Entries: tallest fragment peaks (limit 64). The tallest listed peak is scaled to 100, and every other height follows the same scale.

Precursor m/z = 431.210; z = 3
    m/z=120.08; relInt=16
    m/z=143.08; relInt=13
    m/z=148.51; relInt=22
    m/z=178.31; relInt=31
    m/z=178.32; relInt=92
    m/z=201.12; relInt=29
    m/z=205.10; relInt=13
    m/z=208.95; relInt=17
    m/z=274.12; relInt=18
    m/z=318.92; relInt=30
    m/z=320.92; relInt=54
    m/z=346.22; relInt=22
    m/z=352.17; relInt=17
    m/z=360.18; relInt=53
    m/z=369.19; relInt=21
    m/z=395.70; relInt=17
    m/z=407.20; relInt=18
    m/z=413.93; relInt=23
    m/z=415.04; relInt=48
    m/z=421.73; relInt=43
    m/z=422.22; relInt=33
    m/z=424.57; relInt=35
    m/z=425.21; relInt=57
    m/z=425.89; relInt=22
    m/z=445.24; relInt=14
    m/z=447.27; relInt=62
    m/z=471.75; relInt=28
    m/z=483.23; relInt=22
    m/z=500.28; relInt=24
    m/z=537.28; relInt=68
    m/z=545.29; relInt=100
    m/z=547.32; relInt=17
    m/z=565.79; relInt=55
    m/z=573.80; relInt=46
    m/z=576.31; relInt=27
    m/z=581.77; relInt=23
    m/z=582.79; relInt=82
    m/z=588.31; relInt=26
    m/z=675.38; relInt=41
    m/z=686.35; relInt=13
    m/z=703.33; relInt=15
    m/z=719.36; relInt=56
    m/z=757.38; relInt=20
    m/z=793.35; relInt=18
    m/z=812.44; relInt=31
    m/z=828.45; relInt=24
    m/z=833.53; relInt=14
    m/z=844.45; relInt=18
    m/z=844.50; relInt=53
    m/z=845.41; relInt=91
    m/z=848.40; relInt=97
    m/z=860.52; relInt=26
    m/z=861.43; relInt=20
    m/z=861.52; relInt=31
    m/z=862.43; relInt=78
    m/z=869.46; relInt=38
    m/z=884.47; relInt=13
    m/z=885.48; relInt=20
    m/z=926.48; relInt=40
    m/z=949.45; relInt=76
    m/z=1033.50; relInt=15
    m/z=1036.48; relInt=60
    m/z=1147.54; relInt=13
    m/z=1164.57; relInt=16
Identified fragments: z3 407.20, z7 793.35, z10 1147.54, c4 500.28, c6 686.35, c7 757.38, c9 1033.50, c10^2+ 581.77, precursor-H2O^3+ 425.21, immonium F 120.08
Proposed peptide: QEPKDAAEFEK, good
Molecular formula: C56H86N14O21
Theoretical neutral mass: 1290.6092 Da
Cleavages seen: 7 of 10
Measured neutral mass: 1290.608 Da

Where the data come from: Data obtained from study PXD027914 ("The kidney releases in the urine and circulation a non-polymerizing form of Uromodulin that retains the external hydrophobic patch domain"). Sample details: organism: Homo sapiens; method: Orbitrap Fusion Lumos, trypsin digest, EThcD. Digestion: trypsin. Fragmentation: EThcD.